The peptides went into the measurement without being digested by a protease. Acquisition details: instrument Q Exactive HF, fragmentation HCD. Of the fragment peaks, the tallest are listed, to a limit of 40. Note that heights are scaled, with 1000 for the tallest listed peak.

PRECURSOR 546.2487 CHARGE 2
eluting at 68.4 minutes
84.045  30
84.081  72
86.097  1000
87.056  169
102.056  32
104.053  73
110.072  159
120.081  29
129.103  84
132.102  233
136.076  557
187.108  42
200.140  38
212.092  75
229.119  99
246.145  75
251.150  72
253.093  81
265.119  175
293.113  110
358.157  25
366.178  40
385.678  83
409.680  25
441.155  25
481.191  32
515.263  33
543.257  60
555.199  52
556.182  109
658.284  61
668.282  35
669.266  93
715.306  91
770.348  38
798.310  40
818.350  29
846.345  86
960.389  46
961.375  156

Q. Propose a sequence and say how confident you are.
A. YEIHDGMNL
Probability correct: 99%

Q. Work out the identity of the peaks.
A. 84.045 is immonium E-H2O | 86.097 is immonium L/I | 87.056 is immonium N | 102.056 is immonium E | 104.053 is immonium M | 110.072 is immonium H | 132.102 is y1 | 136.076 is immonium Y | 229.119 is y2-NH3 | 246.145 is y2 | 251.150 is IH internal | 253.093 is HD internal | 265.119 is a2 | 293.113 is b2 | 358.157 is b6 2+ | 366.178 is IHD internal | 441.155 is HDGM internal | 515.263 is a4 | 543.257 is b4 | 658.284 is b5 | 668.282 is y6-H2O | 669.266 is y6-NH3 | 715.306 is b6 | 818.350 is a7 | 846.345 is b7 | 960.389 is b8

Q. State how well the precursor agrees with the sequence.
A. Referenced to the computed m/z of 546.2449, the error is +6.9 ppm.

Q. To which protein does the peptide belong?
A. Ubiquitin-like protein 5 (UBL5, Q9BZL1), residues 60 to 68.

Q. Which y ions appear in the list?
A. y1 and y2.